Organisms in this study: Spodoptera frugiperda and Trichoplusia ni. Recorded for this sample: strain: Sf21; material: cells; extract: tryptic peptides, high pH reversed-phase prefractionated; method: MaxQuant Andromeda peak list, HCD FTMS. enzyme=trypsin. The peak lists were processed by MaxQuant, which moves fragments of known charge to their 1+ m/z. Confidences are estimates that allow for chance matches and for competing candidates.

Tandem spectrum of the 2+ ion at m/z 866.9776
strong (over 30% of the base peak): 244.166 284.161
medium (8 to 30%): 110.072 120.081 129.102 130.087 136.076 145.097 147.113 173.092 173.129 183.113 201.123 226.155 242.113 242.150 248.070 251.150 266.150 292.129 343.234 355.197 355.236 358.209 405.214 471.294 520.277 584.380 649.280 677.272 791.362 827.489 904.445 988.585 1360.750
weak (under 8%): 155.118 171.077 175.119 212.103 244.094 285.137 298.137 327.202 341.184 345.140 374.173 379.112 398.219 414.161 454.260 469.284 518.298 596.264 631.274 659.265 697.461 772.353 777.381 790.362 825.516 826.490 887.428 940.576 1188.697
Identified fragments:
- y1+ +K, 147.113
- y2+ +P, 244.166
- y3+ +V, 343.234
- y4+ +Q, 471.294
- y5+ +L, 584.380
- y6+ +I, 697.461
- y7+ +Q, 825.516
- y8+ +Y, 988.585
- y10+ +SL, 1188.697
- y12+ +GD, 1360.750
- b2+ +LS, 201.123
- y1-H2O+, 129.102
- y1-NH3+, 130.087
- y2-H2O+, 226.155
- b2-H2O+, 183.113
- b3-H2O+, 284.161
- b4-H2O+, 355.197
- a2+, 173.129
- int TA-CO, 145.097
- int TA, 173.092
- int QI, 242.150
- int AGD, 244.094
- int YQ, 292.129
- int TAGD, 345.140
- int QIL, 355.236
- int LYQ, 405.214
- int LYQI, 518.298
- imm. Y, 136.076
ID: LSTAGDSLYQILQVPK (confidence 0.99)
Modified residues: none
Molecular formula: C78H129N19O25
Monoisotopic mass: 1731.9407 Da
Precursor error: -0.0 ppm
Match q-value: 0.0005
Precursor neutral mass: 1731.941 Da